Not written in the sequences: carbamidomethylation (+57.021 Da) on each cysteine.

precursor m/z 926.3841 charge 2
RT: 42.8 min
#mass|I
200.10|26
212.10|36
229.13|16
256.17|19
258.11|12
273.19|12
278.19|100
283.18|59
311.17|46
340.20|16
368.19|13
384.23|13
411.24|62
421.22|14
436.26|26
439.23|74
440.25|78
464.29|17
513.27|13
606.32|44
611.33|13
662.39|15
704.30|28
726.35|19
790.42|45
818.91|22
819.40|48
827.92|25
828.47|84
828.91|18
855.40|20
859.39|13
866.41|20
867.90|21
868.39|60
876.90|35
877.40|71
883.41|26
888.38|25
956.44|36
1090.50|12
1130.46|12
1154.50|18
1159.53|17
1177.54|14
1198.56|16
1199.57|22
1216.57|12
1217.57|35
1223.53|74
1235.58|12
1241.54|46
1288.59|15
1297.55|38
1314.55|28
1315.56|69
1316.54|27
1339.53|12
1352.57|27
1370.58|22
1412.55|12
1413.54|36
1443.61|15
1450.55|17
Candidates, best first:
* LAAQESS[+79.9663]ETEDM[+15.9949]SVPR[+6.0201] (medium)
* LAAQES[+79.9663]SETEDM[+15.9949]SVPR[+6.0201] (very low)
Taxon: Homo sapiens
Measured neutral mass: 1850.754 Da
Peak assignments, taking the likeliest candidate: y2 278.19, y4 464.29, y5 611.33, y6 726.35, y7 855.40, y8 956.44, y11 1339.53, b3 256.17, b4 384.23, b5 513.27, y10-H3PO4 1154.50, y11-H3PO4 1241.54, y12-H3PO4 1370.58, y12-H2O 1450.55, parent-H3PO4++ 877.40

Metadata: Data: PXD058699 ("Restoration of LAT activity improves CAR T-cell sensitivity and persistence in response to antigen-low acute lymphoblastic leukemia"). The sample originates from Homo sapiens. Sample details: strain: Jurkat (CD22BBz CAR clone) co-incubated with NALM6; material: cells; time: 15 min co-incubation; extract: phosphopeptides (TiO2 and Fe-NTA enrichment); fraction: high pH fraction 5. The protease used was trypsin. The peptide ions were fragmented by HCD; the mass spectrometer was Q Exactive HF-X.